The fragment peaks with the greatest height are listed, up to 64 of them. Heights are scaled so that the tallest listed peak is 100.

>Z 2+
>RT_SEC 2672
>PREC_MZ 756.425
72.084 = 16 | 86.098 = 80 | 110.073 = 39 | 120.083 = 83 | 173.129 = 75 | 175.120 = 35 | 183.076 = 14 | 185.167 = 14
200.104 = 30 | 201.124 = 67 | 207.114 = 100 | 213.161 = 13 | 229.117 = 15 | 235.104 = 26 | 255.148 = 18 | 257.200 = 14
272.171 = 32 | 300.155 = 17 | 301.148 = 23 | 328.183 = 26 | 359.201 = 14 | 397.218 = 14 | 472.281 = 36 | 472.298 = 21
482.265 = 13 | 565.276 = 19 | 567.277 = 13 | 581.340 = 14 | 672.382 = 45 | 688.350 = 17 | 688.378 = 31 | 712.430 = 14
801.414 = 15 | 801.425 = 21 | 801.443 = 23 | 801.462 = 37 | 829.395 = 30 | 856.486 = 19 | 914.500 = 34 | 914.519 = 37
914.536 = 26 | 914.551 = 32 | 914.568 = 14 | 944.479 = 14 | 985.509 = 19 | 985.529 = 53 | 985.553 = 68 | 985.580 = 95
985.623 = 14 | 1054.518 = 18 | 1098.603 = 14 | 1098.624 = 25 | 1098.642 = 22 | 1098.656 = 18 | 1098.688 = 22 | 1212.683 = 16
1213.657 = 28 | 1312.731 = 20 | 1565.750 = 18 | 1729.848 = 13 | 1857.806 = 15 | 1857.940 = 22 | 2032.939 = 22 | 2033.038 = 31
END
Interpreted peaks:
ion	m/z
y1	175.120
y5	672.382
y8	985.553
y9	1098.624
b2	200.104
b3	301.148
b2-NH3	183.076
immonium L/I	86.098
Proposed sequence: AQTLIEALPWLTR (fairly high, 95%)
PTMs: none | Chemical formula: C70H114N18O19 | Monoisotopic mass: 1510.8508 Da | Matched intensity: 17% | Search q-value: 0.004 | Taxon: Streptomyces globisporus | Neutral mass: 1510.835 Da | Order not fixed by the main ion series: A1-Q2, E6-L8, P9-T12
Further peaks fit a co-eluting peptide: SLVDLALITDISPR, 2+, precursor 756.93. Ions: b2 201.124, y2 272.171, b7 712.430, y7 801.443, y8 914.536, y10 1098.656

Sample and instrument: Species sampled: Streptomyces globisporus. Sample conditions: material: mycelium; setting: rhizosphere isolate of wild medicinal plants; medium: ISP-4 broth; time: 3 days growth; extract: intracellular proteins, tryptic digest. Enzyme: trypsin. Acquisition instrument: TripleTOF 5600.